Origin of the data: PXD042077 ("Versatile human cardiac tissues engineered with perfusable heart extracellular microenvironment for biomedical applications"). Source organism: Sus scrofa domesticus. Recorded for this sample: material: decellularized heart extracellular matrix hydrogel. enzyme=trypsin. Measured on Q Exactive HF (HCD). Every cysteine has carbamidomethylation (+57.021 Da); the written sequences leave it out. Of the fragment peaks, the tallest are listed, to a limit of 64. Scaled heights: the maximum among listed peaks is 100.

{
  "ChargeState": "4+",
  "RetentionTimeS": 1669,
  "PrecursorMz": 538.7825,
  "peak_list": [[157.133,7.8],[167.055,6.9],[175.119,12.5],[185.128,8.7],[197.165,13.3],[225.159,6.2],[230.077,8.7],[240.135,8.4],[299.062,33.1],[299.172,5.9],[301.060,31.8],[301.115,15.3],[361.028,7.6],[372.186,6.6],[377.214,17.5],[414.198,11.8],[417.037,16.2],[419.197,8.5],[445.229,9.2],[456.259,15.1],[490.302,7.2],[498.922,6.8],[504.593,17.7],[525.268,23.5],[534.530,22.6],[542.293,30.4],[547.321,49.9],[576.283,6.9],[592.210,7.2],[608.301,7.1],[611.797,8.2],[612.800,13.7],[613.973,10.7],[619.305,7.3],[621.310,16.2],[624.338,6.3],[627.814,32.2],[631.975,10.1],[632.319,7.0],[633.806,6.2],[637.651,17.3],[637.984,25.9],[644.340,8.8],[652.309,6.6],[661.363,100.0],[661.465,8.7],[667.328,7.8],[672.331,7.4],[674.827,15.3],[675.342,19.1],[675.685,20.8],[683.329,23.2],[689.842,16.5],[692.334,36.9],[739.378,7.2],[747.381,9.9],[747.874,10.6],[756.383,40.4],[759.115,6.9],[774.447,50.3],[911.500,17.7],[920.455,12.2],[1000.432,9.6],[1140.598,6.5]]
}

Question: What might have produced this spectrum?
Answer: KLANDVKENNDHLNGLTTR
How sure: 99%
Runners-up: n/a

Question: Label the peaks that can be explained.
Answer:
y1	175.119
y3	377.214
y4	490.302
y5	547.321
y6	661.363
y7	774.447
y8	911.500
y8²⁺	456.259
y10	1140.598
y11²⁺	627.814
y12²⁺	692.334
y13²⁺	756.383
y13³⁺	504.593
y16²⁺	920.455
y16³⁺	613.973
y17³⁺	637.651
y18³⁺	675.342
b5	542.293
b11²⁺	621.310
b12²⁺	689.842
y6-NH3	644.340
y11-NH3²⁺	619.305
y12-H2O²⁺	683.329
y13-H2O²⁺	747.381
y13-NH3²⁺	747.874
b2-NH3	225.159
b5-NH3	525.268
b6-NH3	624.338
b11-NH3²⁺	612.800
p-NH3⁴⁺	534.530
internal-LA-CO	157.133
internal-LA	185.128
internal-ND	230.077
internal-LAN	299.172
internal-AND	301.115
internal-KEN	372.186
internal-LAND	414.198
y17³⁺ 13C	637.984

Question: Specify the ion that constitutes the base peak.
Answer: Ion: y6. m/z: 661.363. Corresponds to the last 6 residues (NGLTTR), charge 1+.